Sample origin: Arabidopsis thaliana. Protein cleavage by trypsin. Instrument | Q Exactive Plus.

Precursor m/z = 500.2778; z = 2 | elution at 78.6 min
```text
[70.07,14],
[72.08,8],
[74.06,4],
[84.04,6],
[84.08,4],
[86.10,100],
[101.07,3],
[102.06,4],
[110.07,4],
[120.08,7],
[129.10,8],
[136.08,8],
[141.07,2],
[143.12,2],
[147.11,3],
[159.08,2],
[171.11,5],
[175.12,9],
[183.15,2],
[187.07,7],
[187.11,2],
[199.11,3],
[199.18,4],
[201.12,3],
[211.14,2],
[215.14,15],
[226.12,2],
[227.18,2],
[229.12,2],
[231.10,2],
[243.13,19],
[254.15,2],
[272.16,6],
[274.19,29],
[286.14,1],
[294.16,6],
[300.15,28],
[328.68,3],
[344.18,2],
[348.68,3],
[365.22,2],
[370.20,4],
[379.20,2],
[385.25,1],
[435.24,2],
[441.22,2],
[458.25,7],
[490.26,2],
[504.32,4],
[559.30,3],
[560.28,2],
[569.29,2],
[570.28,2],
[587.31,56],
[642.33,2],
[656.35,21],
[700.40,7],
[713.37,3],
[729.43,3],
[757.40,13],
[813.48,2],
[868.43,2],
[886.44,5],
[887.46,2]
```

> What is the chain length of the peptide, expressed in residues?
9 residues.

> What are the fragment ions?
y1 +R = 175.12, y2 +V = 274.19, y4 +TD = 490.26, y5 +P = 587.31, y5++ = 294.16, y6 +L = 700.40, y7 +L = 813.48, b2 +AD = 187.07, b3 +L = 300.15, y5-NH3 = 570.28, a2 = 159.08, a3 = 272.16, PT-CO internal = 171.11, LP-CO internal = 183.15, PT internal = 199.11, LL-CO internal = 199.18, DL-CO internal = 201.12, LP internal = 211.14, LL internal = 227.18, DL internal = 229.12, immonium P = 70.07, immonium V = 72.08, immonium T = 74.06, immonium L/I = 86.10

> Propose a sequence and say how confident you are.
ADLLPTDVR
Probability: 99%
Probably co-isolated: IETPTPWR (2+), giving b2 = 243.13, b3 = 344.18, y3 = 458.25, y4 = 559.30, y5 = 656.35, y6 = 757.40, y7 = 886.44